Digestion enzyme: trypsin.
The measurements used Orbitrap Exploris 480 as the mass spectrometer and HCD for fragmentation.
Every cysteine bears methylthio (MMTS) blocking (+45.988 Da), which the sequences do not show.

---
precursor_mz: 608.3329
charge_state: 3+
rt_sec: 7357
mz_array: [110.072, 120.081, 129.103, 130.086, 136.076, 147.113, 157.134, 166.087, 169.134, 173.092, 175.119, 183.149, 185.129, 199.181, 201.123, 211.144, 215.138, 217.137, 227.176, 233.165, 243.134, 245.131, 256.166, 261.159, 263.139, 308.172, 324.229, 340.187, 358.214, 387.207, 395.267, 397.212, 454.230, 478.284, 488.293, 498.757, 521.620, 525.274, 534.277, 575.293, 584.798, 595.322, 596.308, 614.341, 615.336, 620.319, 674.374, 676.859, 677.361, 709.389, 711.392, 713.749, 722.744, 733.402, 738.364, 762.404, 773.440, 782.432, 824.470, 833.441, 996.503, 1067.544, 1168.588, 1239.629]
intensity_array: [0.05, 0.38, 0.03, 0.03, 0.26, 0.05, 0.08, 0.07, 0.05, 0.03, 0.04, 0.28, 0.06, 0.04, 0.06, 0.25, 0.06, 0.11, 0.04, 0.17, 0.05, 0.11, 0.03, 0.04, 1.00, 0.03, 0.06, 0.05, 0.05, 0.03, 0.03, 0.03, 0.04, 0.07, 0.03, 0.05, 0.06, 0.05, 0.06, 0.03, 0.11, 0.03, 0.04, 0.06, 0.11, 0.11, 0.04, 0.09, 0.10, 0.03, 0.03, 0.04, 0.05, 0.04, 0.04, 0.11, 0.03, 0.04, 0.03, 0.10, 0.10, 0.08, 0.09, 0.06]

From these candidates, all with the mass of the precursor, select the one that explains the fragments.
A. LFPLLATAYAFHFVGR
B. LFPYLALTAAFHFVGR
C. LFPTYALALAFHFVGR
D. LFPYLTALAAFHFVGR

A, namely LFPLLATAYAFHFVGR. How many b and y ions match? 17 for A, 10 for B, 9 for C and 10 for D.

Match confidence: very likely
Ion assignments:
m/z 175.119: y1
m/z 615.336: y5
m/z 308.172: y5++
m/z 762.404: y6
m/z 833.441: y7
m/z 996.503: y8
m/z 498.757: y8++
m/z 1067.544: y9
m/z 534.277: y9++
m/z 1168.588: y10
m/z 584.798: y10++
m/z 1239.629: y11
m/z 620.319: y11++
m/z 676.859: y12++
m/z 733.402: y13++
m/z 521.620: y14+++
m/z 261.159: b2
m/z 358.214: b3
m/z 233.165: a2
m/z 324.229: int. PLL
m/z 395.267: int. PLLA
m/z 110.072: H immonium
m/z 120.081: F immonium
m/z 136.076: Y immonium
m/z 677.361: y12++ M+1